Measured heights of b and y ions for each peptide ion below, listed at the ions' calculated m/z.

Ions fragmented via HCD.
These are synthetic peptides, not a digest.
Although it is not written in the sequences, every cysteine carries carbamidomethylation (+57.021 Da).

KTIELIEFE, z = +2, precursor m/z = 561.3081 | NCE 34
148.060 / 1.000 <y1+>
230.150 / 0.030 <b2+>
295.129 / 0.960 <y2+>
343.234 / 0.060 <b3+>
349.726 / 0.010 <b6++>
424.171 / 0.030 <y3+>
472.277 / 0.110 <b4+>
537.255 / 0.020 <y4+>
585.361 / 0.330 <b5+>
698.445 / 0.250 <b6+>
827.487 / 0.400 <b7+>
974.556 / 0.060 <b8+>

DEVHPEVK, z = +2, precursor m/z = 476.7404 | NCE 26
147.113 / 0.310 <y1+>
245.077 / 0.720 <b2+>
246.181 / 0.560 <y2+>
305.171 / 0.080 <y5++>
344.145 / 0.110 <b3+>
354.706 / 0.450 <y6++>
375.224 / 0.060 <y3+>
419.227 / 0.110 <y7++>
472.277 / 1.000 <y4+>
481.204 / 0.540 <b4+>
578.257 / 0.020 <b5+>
609.336 / 0.670 <y5+>
707.299 / 0.510 <b6+>
708.404 / 0.370 <y6+>
806.368 / 0.300 <b7+>

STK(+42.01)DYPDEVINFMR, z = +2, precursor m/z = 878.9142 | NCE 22
175.119 / 0.030 <y1+>
306.159 / 0.060 <y2+>
359.193 / 0.070 <b3+>
453.228 / 0.050 <y3+>
474.219 / 0.230 <b4+>
567.271 / 0.150 <y4+>
637.283 / 0.280 <b5+>
642.308 / 0.030 <y10++>
680.355 / 0.110 <y5+>
779.423 / 0.060 <y6+>
784.874 / 0.260 <y12++>
835.398 / 0.030 <y13++>
908.466 / 0.040 <y7+>
978.405 / 0.020 <b8+>
1023.493 / 0.040 <y8+>
1077.474 / 0.050 <b9+>
1120.546 / 1.000 <y9+>
1190.558 / 0.050 <b10+>
1283.609 / 0.190 <y10+>
1304.600 / 0.030 <b11+>
1398.636 / 0.230 <y11+>
1451.669 / 0.030 <b12+>
1568.741 / 0.010 <y12+>
1582.709 / 0.020 <b13+>

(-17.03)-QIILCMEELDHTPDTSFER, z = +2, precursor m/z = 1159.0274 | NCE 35
175.119 / 0.220 <y1+>
225.123 / 0.010 <b2+>
304.162 / 0.050 <y2+>
338.207 / 0.500 <b3+>
451.230 / 0.040 <y3+>
451.292 / 0.460 <b4+>
538.262 / 0.110 <y4+>
545.252 / 0.030 <y9++>
611.322 / 0.250 <b5+>
639.310 / 0.690 <y5+>
659.307 / 0.010 <y11++>
723.828 / 0.030 <y12++>
742.363 / 0.030 <b6+>
754.337 / 0.070 <y6+>
788.350 / 0.030 <y13++>
851.389 / 1.000 <y7+>
853.870 / 0.060 <y14++>
871.405 / 0.060 <b7+>
933.885 / 0.120 <y15++>
952.437 / 0.360 <y8+>
990.427 / 0.090 <y16++>
1000.448 / 0.030 <b8+>
1046.969 / 0.030 <y17++>
1089.496 / 0.630 <y9+>
1204.523 / 0.300 <y10+>
1317.607 / 0.200 <y11+>
1365.618 / 0.070 <b11+>
1446.650 / 0.130 <y12+>
1466.665 / 0.080 <b12+>
1575.692 / 0.120 <y13+>
1678.745 / 0.030 <b14+>
1706.733 / 0.090 <y14+>
1866.763 / 0.090 <y15+>
1979.847 / 0.020 <y16+>